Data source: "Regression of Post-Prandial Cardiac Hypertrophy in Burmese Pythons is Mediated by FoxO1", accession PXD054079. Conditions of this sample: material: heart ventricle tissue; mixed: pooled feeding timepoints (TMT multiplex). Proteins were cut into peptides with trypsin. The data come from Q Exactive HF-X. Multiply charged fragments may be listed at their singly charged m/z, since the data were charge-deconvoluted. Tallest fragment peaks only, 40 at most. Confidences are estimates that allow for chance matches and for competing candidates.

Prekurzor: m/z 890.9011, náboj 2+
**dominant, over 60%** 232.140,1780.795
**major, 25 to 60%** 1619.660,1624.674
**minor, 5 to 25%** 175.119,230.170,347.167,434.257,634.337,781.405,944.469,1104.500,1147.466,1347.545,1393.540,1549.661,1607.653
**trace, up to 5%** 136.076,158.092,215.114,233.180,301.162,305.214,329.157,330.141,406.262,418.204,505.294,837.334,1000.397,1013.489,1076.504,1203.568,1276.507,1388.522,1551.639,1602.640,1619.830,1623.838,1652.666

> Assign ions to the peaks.
| m/z | ion |
|---|---|
| 136.08 | imm Y |
| 158.09 | y1-17 |
| 175.12 | y1 |
| 215.11 | y2-17 |
| 232.14 | y2 |
| 305.21 | intact tag |
| 329.16 | y3-18 |
| 330.14 | y3-17 |
| 347.17 | y3 |
| 406.26 | a1 |
| 418.20 | y4 |
| 434.26 | b1 |
| 505.29 | b2 |
| 634.34 | b3 |
| 781.41 | b4 |
| 837.33 | y7 |
| 944.47 | b5 |
| 1000.40 | y8 |
| 1076.50 | a6 |
| 1104.50 | b6 |
| 1147.47 | y9 |
| 1203.57 | b7 |
| 1276.51 | y10 |
| 1347.55 | y11 |
| 1549.66 | b10 |
| 1780.80 | p |

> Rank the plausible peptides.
{"(+304.21)-EAEFYC(+57.02)VC(+57.02)AN(+0.98)GR": 0.99}

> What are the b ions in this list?
b1, b2, b3, b4, b5, b6, b7 and b10.

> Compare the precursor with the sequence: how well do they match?
The calculated m/z is 890.9013, so the error is -0.3 ppm.

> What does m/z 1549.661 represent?
The m/z 1549.661 peak is b10, meaning the first 10 residues (EAEFYCVCAN), charge 1+.